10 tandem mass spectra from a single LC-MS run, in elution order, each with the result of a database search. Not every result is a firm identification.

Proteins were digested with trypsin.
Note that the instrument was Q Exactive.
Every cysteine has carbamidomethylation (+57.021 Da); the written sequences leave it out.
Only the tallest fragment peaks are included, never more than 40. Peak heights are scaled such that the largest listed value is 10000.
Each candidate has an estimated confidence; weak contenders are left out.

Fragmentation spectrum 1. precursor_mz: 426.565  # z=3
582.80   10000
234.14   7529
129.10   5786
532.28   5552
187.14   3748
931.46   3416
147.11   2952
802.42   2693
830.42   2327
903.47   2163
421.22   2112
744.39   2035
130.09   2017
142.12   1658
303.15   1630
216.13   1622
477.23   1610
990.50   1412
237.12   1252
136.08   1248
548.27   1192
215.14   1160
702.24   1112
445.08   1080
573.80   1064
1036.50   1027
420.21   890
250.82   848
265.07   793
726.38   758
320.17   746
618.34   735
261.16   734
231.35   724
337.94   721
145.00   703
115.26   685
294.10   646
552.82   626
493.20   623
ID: ITYRPVAGGESK
Confidence: 99%
Elemental formula: C56H92N16O18
Monoisotopic mass: 1276.6776 Da
Observed mass: 1276.673 Da
Fragment matches:
ion	m/z
y1 +K	147.11
y2 +S	234.14
y4 +GE	420.21
y5 +G	477.23
y6 +A	548.27
y8 +PV	744.39
y10++ +YR	532.28
y11++ +T	582.80
b2 +IT	215.14
y1-H2O	129.10
y1-NH3	130.09
y2-H2O	216.13
y8-H2O	726.38
y11-H2O++	573.80
a2	187.14
internal YR	320.17
internal TYR	421.22
Imm-Y	136.08

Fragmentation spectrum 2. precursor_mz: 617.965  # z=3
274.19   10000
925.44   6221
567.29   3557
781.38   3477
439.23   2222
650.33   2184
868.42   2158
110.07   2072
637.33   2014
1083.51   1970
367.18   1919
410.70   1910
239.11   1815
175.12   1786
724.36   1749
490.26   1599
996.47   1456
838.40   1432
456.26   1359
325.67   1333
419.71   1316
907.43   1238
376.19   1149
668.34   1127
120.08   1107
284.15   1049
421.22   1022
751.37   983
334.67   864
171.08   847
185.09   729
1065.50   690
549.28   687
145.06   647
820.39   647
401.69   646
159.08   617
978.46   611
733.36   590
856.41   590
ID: HTSLQTTSAGSGSFTDVR
Confidence: 99%
Elemental formula: C76H122N24O30
Monoisotopic mass: 1850.8759 Da
Observed mass: 1850.873 Da
Fragment matches:
ion	m/z
y1 +R	175.12
y2 +V	274.19
y4 +TD	490.26
y5 +F	637.33
y6 +S	724.36
y7 +G	781.38
y8 +S	868.42
y9 +G	925.44
y10 +A	996.47
y11 +S	1083.51
b2 +HT	239.11
b4 +SL	439.23
b5 +Q	567.29
b5++	284.15
b6 +T	668.34
b6++	334.67
b8 +TS	856.41
y9-H2O	907.43
y10-H2O	978.46
y11-H2O	1065.50
b4-H2O	421.22
b5-H2O	549.28
b6-H2O	650.33
b6-H2O++	325.67
b7-H2O	751.37
b7-H2O++	376.19
b8-H2O	838.40
b8-H2O++	419.71
internal GS	145.06
internal SA	159.08
Imm-H	110.07
Imm-F	120.08

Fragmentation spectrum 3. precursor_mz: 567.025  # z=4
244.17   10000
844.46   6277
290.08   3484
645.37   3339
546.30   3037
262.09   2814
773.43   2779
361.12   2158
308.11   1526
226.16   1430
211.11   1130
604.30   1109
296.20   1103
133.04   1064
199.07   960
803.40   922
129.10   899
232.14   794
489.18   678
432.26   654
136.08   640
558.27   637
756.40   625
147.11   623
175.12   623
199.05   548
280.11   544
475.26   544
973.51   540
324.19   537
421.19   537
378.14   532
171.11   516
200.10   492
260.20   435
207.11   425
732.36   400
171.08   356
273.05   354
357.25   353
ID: AYKEELEGQLGPM(+15.99)AQETQAR
Confidence: 90%
Elemental formula: C95H153N27O35S
Monoisotopic mass: 2264.0743 Da
Observed mass: 2264.071 Da
Fragment matches:
ion	m/z
y1 +R	175.12
y4 +TQA	475.26
y5 +E	604.30
y6 +Q	732.36
y7 +A	803.40
a2	207.11
Imm-Y	136.08

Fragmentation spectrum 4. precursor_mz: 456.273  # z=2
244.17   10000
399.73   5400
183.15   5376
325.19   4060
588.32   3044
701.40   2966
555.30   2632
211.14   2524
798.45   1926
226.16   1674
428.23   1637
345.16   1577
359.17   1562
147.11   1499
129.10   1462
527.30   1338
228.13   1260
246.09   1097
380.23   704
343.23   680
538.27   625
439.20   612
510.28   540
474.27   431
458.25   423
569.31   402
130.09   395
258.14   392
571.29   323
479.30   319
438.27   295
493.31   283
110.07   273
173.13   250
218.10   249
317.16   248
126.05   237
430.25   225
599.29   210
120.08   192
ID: IPLNMVPK
Confidence: 99%
Elemental formula: C42H74N10O10S
Monoisotopic mass: 910.5310 Da
Observed mass: 910.531 Da
Fragment matches:
ion	m/z
y1 +K	147.11
y2 +P	244.17
y3 +V	343.23
y4 +M	474.27
y5 +N	588.32
y6 +L	701.40
y7 +P	798.45
y7++	399.73
b2 +IP	211.14
b4 +LN	438.27
b5 +M	569.31
y1-H2O	129.10
y1-NH3	130.09
y2-H2O	226.16
y5-NH3	571.29
a2	183.15
internal NM-CO	218.10
internal LN	228.13
internal NM	246.09
internal PLN	325.19
internal NMV	345.16
internal LNM	359.17
internal LNMV	458.25
internal PLNMV	555.30

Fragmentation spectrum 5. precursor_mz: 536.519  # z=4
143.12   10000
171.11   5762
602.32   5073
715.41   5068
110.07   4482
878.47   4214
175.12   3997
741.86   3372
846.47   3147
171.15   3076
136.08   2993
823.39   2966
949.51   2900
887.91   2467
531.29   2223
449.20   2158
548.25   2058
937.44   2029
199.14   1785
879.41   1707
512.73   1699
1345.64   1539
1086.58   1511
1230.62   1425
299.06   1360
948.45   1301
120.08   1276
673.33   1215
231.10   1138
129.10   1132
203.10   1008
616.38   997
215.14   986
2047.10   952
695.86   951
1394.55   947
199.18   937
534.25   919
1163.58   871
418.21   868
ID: VAVVEYHDGSHAYLALQDR
Confidence: 99%
Elemental formula: C95H143N27O30
Monoisotopic mass: 2142.0494 Da
Observed mass: 2142.047 Da
Fragment matches:
ion	m/z
y1 +R	175.12
y3 +QD	418.21
y4 +L	531.29
y5 +A	602.32
y6 +L	715.41
y7 +Y	878.47
y8 +A	949.51
y9 +H	1086.58
y11 +GS	1230.62
y12 +D	1345.64
y12++	673.33
y13++ +H	741.86
y14++ +Y	823.39
y15++ +E	887.91
y16++ +V	937.44
b2 +VA	171.11
a2	143.12
internal VV-CO	171.15
internal VV	199.14
Imm-H	110.07
Imm-Y	136.08

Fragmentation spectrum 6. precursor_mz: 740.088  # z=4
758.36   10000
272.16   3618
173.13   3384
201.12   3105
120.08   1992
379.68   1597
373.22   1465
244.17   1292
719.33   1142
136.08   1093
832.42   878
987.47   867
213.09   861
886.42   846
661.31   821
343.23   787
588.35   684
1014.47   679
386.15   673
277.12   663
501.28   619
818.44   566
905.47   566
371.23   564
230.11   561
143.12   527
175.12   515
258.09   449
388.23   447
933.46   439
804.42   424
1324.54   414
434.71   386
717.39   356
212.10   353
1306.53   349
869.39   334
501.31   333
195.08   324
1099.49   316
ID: SIAVYGQYGGHSCVGSAFETQPCQPTR
Confidence: 90%
Elemental formula: C126H189N37O42S2
Monoisotopic mass: 2956.3232 Da
Observed mass: 2956.323 Da
Fragment matches:
ion	m/z
y1 +R	175.12
y3 +PT	373.22
y4 +Q	501.28
y5 +C	661.31
y6 +P	758.36
y6++	379.68
y7 +Q	886.42
y8 +T	987.47
y15++	869.39
b2 +SI	201.12
b3 +A	272.16
b4 +V	371.23
y7-H2O++	434.71
a2	173.13
a3	244.17
a4	343.23
internal TQ-H2O	212.10
internal TQ	230.11
internal PC	258.09
internal FE	277.12
internal QPC	386.15
Imm-F	120.08
Imm-Y	136.08

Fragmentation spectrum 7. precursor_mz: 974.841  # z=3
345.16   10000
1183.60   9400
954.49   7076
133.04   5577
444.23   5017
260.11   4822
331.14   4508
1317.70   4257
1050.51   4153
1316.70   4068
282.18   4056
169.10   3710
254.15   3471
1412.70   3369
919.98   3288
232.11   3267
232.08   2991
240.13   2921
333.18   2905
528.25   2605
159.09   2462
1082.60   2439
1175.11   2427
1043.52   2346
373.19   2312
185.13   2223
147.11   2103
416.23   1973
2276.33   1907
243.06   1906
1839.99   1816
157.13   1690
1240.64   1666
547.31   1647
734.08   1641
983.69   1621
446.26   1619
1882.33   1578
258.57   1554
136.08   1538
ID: IACVLPALMDGIQSHPHKPFYTIGEK
Confidence: 90%
Elemental formula: C133H208N34O36S2
Monoisotopic mass: 2921.4932 Da
Observed mass: 2921.501 Da
Fragment matches:
ion	m/z
y1 +K	147.11
y3 +GE	333.18
y4 +I	446.26
y5 +T	547.31
y8 +PFY	954.49
y9 +K	1082.60
y11 +PH	1316.70
y16++	919.98
y21++	1183.60
b2 +IA	185.13
b3 +C	345.16
b4 +V	444.23
a2	157.13
a4	416.23
internal PA	169.10
internal AC	232.08
internal CV-CO	232.11
internal CV	260.11
internal LPA	282.18
internal ACV	331.14
internal CVL	373.19
internal PALMD	528.25
Imm-C(cam)	133.04
Imm-Y	136.08
y11 13C	1317.70

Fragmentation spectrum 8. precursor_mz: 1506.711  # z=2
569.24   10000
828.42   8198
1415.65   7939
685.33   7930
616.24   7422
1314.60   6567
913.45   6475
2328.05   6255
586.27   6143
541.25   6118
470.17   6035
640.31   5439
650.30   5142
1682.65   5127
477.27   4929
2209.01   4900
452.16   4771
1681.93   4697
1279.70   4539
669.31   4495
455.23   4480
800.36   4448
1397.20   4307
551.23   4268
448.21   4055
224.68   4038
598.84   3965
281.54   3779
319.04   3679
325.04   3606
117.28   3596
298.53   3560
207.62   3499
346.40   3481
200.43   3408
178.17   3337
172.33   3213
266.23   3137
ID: MGPSNVVPGDSMQLAITGGNEEGFFTTQK
Confidence: 60%
Observed mass: 3011.407 Da
Fragment matches:
ion	m/z
y4	477.27
y7 +GFF	828.42
y12	1314.60
y13 +T	1415.65
b6	586.27
b7 +V	685.33
b5-NH3	470.17
b6-NH3	569.24
internal PGDSMQ	616.24

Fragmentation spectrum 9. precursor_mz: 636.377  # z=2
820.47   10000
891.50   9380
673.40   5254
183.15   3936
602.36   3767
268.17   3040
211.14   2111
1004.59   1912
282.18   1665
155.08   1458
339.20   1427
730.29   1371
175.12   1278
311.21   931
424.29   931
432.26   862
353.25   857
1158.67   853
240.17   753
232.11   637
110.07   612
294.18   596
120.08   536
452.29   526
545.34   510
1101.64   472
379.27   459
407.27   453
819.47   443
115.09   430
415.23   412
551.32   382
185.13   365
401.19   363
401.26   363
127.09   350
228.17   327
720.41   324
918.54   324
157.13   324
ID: LGPLAFAGLSGLR
Confidence: 99%
Elemental formula: C59H98N16O15
Monoisotopic mass: 1270.7398 Da
Observed mass: 1270.739 Da
Fragment matches:
ion	m/z
y1 +R	175.12
y4 +SGL	432.26
y5 +L	545.34
y6 +G	602.36
y7 +A	673.40
y8 +F	820.47
y9 +A	891.50
y10 +L	1004.59
y11 +P	1101.64
y11++	551.32
y12 +G	1158.67
b3 +LGP	268.17
b5 +LA	452.29
y4-NH3	415.23
a3	240.17
a5	424.29
internal GP-CO	127.09
internal GP	155.08
internal LA-CO	157.13
internal PL-CO	183.15
internal LA	185.13
internal PL	211.14
internal PLA	282.18
internal GPLA	339.20
Imm-F	120.08
Probably mixed in: SCRPNDVACVLDPVHTISHTVVSLPTFR, 5+, precursor 636.32. Ions: y6 720.41, b6 730.29, y7 819.47, y8 918.54

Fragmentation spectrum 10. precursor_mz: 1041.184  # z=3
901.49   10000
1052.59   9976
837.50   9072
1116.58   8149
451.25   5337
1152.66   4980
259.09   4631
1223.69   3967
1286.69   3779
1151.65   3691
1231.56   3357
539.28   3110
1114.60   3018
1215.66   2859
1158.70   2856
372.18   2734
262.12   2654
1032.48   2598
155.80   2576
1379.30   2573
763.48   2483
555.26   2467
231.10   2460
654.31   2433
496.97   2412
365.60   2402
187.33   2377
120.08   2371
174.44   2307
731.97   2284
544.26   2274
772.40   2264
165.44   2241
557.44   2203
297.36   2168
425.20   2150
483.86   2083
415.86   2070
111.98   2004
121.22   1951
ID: EELATFDPVDNIVFNMAVGSAPM(+15.99)QLQLR
Confidence: 90%
Elemental formula: C137H217N35O44S2
Monoisotopic mass: 3120.5260 Da
Observed mass: 3120.530 Da
Fragment matches:
ion	m/z
y7	901.49
y7++	451.25
y10 +GSA	1116.58
y11 +V	1215.66
y12 +A	1286.69
b2 +EE	259.09
b3 +L	372.18
b5 +AT	544.26
b11	1231.56
y7-CH4SO	837.50
y10-CH4SO	1052.59
y11-CH4SO	1151.65
b4-H2O	425.20
a2	231.10
internal PVDNI	539.28
Imm-F	120.08
y11-CH4SO 13C	1152.66